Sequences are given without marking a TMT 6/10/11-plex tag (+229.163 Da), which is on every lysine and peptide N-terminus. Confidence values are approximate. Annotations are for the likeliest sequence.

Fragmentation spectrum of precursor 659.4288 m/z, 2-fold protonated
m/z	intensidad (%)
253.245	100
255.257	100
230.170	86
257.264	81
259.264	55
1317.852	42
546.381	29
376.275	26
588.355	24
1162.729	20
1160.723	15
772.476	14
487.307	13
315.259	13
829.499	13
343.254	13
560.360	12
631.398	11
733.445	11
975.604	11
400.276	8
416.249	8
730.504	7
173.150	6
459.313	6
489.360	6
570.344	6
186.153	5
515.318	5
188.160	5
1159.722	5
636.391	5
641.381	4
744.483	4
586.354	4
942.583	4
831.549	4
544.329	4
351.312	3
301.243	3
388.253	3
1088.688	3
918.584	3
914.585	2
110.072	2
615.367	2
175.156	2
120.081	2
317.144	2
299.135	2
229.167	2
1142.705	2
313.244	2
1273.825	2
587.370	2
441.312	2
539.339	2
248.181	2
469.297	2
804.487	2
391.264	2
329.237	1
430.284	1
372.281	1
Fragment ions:
- 376.275: y1
- 489.360: y2
- 546.381: y3
- 730.504: y5
- 831.549: y6
- 918.584: y7
- 975.604: y8
- 343.254: b1
- 400.276: b2
- 487.307: b3
- 588.355: b4
- 772.476: b6
- 829.499: b7
- 942.583: b8
- 469.297: b3-18
- 570.344: b4-18
- 641.381: b5-18
- 315.259: a1
- 372.281: a2
- 459.313: a3
- 560.360: a4
- 744.483: a6
- 914.585: a8
- 1317.852: prec
- 317.144: GSTA internal
- 230.170: intact tag
Plausible peptides:
#1 LGSTAIGLK	0.99
PTMs: only the fixed ones; Elemental formula: C54[13C]8H110N12[15N]2O16; Monoisotopic mass: 1316.8433 Da; Matched intensity: 42%; Bond coverage: 7 of 8; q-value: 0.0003; Taxon: Pisum sativum
Further peaks fit a co-eluting peptide: WVAPPYK (2+), giving b2 515.318, y2 539.339, b3 586.354, y3 636.391, y4 733.445, y5 804.487

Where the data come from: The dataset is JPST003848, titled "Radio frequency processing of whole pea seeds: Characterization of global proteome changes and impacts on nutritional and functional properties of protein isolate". Organism(s): Lathyrus oleraceus subsp. oleraceus. Experimental condition: material: seed protein isolate. The protease used was trypsin. The spectra were recorded on Q Exactive.